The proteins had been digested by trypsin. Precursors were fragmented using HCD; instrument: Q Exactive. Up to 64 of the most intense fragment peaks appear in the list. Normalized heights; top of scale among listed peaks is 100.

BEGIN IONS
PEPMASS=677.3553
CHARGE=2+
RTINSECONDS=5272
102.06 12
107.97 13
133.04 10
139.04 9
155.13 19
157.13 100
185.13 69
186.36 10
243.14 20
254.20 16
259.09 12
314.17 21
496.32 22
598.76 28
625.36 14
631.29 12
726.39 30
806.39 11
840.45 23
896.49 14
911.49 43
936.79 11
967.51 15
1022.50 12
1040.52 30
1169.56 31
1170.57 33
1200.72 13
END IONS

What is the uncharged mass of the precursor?
With 1.00728 as the proton mass, (m/z − 1.00728) × 2 = 1352.696 Da.

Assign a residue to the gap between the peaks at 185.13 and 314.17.
Spacing 129.04 -> glutamate (E), residue mass 129.04.

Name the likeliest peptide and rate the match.
ALEEANTELEVK(+8.01)
Chance of being right: 99%

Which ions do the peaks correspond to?
155.13 → y1
254.20 → y2
496.32 → y4
625.36 → y5
840.45 → y7
911.49 → y8
1040.52 → y9
1169.56 → y10
185.13 → b2
314.17 → b3
157.13 → a2
243.14 → int. LE
259.09 → int. EE
102.06 → imm. E
1170.57 → y10 isotope

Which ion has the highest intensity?
The m/z 157.13 peak is a2, meaning the first 2 residues (AL), charge 1+, minus CO.

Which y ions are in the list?
y1, y2, y4, y5, y7, y8, y9 and y10.

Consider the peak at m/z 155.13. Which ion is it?
m/z 155.13 is assigned as y1, that is, the last residue (K), charge 1+.